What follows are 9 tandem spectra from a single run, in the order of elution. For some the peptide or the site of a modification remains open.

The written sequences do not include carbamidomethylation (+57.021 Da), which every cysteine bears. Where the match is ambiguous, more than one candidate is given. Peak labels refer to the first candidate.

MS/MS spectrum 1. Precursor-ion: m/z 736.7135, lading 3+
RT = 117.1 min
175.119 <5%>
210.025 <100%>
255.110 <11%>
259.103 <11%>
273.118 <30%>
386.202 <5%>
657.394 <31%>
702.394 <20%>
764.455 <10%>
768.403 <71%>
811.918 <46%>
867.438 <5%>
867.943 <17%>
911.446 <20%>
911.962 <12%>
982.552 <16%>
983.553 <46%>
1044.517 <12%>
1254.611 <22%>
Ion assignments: 657.394 y7; 1254.611 y12; 768.403 y15²⁺; 811.918 y16²⁺; 273.118 b3; 386.202 b4; 867.438 y17-NH3²⁺; 255.110 b3-H2O; 867.943 y17-NH3²⁺+i
Suggested sequence: GSQLAQSPALSQMNHPGSVGIK as its M+1 isotope
Conf.: strong
Modified residues: none | Elemental formula: C93H155N29O31S | Bond coverage: 6 of 21 | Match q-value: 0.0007 | Measured neutral mass: 2207.119 Da (M+1 peak)

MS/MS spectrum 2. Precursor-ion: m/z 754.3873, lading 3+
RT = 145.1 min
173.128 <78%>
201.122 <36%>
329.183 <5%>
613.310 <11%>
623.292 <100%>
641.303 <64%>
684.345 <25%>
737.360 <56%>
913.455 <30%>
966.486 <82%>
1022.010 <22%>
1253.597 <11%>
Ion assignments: 613.310 y4; 684.345 y5; 913.455 y7; 966.486 y19²⁺; 201.122 b2; 329.183 b3; 1022.010 y20-NH3²⁺; 173.128 a2
Suggested sequence: TVQPAATGHGAAATLTQAFQYR as its M+1 isotope
Conf.: weak
Measured neutral mass: 2260.140 Da (M+1 peak)

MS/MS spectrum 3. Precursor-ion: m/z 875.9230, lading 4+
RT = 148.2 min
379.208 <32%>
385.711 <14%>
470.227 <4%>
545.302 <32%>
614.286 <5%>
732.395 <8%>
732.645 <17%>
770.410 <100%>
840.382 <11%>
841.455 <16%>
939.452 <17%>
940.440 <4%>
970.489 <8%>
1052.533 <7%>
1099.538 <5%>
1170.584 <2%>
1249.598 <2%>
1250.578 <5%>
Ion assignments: 545.302 y5; 770.410 y7; 385.711 y7²⁺; 841.455 y8; 970.489 y9; 1099.538 y10; 1170.584 y11; 614.286 b5; 840.382 b7; 939.452 b8; 470.227 b8²⁺; 1052.533 b9
Suggested sequence: LRDDNPEVLNNQSSYEIAAAEAEEAPQPTATR as its M+1 isotope
Conf.: strong
Modified residues: none | Elemental formula: C146H231N43O57 | Bond coverage: 10 of 31 | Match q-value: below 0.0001 | Taxon: Pseudomonas putida | Measured neutral mass: 3499.663 Da (M+1 peak)

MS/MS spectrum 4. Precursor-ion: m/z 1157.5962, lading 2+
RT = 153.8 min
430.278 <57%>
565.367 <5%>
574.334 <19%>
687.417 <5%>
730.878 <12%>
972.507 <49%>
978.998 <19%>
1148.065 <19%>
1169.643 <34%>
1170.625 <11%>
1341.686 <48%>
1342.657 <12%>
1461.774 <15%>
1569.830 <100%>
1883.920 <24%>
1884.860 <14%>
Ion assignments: 430.278 y4; 972.507 y9; 978.998 y17²⁺; 1341.686 b11; 1883.920 b16
Suggested sequence: LQDRVEVTWVDTTQPDALAR as its M+1 isotope
Conf.: weak
Measured neutral mass: 2313.178 Da (M+1 peak)

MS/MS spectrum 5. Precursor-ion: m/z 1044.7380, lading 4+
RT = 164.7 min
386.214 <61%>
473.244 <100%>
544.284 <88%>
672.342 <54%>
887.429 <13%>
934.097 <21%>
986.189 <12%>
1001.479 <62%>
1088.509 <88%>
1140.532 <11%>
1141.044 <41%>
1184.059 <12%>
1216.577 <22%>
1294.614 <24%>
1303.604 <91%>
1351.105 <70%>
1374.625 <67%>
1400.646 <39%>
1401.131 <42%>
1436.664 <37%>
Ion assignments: 386.214 y3; 473.244 y4; 544.284 y5; 672.342 y6; 887.429 y8; 1001.479 y9; 1088.509 y10; 1216.577 y11; 1303.604 y12; 1374.625 y13; 1140.532 b21²⁺; 1184.059 b22²⁺; 1351.105 b25²⁺; 1400.646 b26²⁺; 934.097 b26³⁺; 1436.664 y28-H2O²⁺
Suggested sequence: MKSYEVNFDGLVGPTHNYGGLSYGNVASQSNSQQASNPR as its M+2 isotope
Conf.: moderate
Lower-ranked matches: MKSYEVNFDGLVGPTHN(deam)YGGLSYGNVASQSNSQQASNPR as its M+1 isotope [very weak]; MKSYEVN(deam)FDGLVGPTHNYGGLSYGNVASQSNSQQASNPR as its M+1 isotope [very weak]; MKSYEVNFDGLVGPTHNYGGLSYGN(deam)VASQSNSQQASNPR as its M+1 isotope [very weak]
Taxon: Pseudomonas putida | Measured neutral mass: 4174.923 Da (M+2 peak)

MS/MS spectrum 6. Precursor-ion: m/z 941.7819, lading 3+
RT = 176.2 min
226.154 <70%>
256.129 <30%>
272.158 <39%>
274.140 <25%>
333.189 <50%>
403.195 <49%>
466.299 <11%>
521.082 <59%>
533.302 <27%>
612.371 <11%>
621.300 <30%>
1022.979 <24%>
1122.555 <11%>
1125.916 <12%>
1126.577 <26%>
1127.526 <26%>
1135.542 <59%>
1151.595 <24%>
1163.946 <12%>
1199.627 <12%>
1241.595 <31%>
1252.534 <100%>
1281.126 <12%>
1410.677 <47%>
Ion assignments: 333.189 y2; 533.302 y4; 1241.595 y10; 621.300 y10²⁺; 1022.979 y18²⁺; 1135.542 y20²⁺; 274.140 b3; 256.129 b3-H2O; 403.195 b4-H2O; 226.154 int(PK)
Suggested sequence: TATFMPKPLYGDNGSGMHVHM(ox)SIWK as its M+2 isotope
Conf.: weak
Lower-ranked matches: TATFMPKPLYGDNGSGM(ox)HVHMSIWK as its M+2 isotope [very weak]; TATFMPKPLYGDNGSGM(ox)HVHMSLWK as its M+2 isotope [very weak]
Measured neutral mass: 2822.324 Da (M+2 peak)

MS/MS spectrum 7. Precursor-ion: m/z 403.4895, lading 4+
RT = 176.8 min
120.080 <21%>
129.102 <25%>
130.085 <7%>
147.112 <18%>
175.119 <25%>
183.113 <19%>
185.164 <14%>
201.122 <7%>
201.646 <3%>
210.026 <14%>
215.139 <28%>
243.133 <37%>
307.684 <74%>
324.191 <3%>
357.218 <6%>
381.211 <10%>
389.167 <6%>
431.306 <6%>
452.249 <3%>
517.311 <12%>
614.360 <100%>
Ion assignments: 175.119 y1; 201.646 y3²⁺; 517.311 y4; 614.360 y5; 307.684 y5²⁺; 357.218 y6²⁺; 324.191 b3-H2O; 381.211 b4-H2O; 452.249 b5-H2O; 201.122 a2; 215.139 int(LE-CO); 243.133 int(LE)
Suggested sequence: EVLGAALELVPDVKR as its M+2 isotope
Conf.: strong
Modified residues: none | Elemental formula: C72H125N19O22 | Bond coverage: 5 of 14 | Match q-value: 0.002 | Taxon: Pseudomonas putida | Measured neutral mass: 1609.929 Da (M+2 peak)

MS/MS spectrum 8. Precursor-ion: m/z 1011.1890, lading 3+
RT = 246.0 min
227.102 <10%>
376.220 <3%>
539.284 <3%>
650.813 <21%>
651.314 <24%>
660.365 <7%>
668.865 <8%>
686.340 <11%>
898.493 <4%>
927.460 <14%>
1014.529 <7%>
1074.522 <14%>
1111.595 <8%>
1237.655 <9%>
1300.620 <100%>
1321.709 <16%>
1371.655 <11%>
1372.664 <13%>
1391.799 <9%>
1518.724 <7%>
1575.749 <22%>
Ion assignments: 376.220 y4; 539.284 y5; 927.460 y9; 1074.522 y10; 1300.620 y12; 650.813 y12²⁺; 1371.655 y13; 1518.724 y14; 1575.749 y15; 686.340 b8; 898.493 b10; 1111.595 b12; 1237.655 b14-H2O; 227.102 int(PE); 651.314 y12²⁺+i; 1372.664 y13+i
Suggested sequence: LAQSGTGAIVNVGSVVGFAPEFGMSIYGATK as its M+3 isotope
Conf.: strong
Modified residues: none | Elemental formula: C136H214N34O42S | Bond coverage: 11 of 30 | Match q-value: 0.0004 | Taxon: Pseudomonas putida | Measured neutral mass: 3030.545 Da (M+3 peak)

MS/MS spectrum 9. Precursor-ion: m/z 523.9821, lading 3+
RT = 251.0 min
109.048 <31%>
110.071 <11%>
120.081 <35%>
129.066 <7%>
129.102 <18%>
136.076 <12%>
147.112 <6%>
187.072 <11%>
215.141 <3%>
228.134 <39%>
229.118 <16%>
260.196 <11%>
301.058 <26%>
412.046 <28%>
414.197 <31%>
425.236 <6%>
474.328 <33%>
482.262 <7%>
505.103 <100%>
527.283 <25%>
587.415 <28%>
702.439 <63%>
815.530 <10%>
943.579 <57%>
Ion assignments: 147.112 y1; 260.196 y2; 474.328 y4; 587.415 y5; 702.439 y6; 815.530 y7; 943.579 y9; 187.072 b2; 414.197 b4; 527.283 b5; 129.102 y1-H2O; 129.066 int(GA); 228.134 int(LN); 229.118 int(DL)
Suggested sequence: ADLNLVGALDLTILK as its M+1 isotope
Conf.: very strong
Modified residues: none | Elemental formula: C71H125N17O22 | Bond coverage: 10 of 14 | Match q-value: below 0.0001 | Taxon: Pseudomonas putida | Measured neutral mass: 1568.924 Da (M+1 peak)

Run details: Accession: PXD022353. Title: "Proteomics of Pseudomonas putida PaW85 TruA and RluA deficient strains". The sample derives from Pseudomonas putida KT2440. Sample conditions: strain: PaW85 (KT2440 isogenic); material: whole cells; genotype: rluA deletion; medium: M9 glucose + casamino acids; time: mid-log phase. Enzyme used for proteolysis: trypsin. The mass spectrometer used for acquisition was LTQ Orbitrap XL.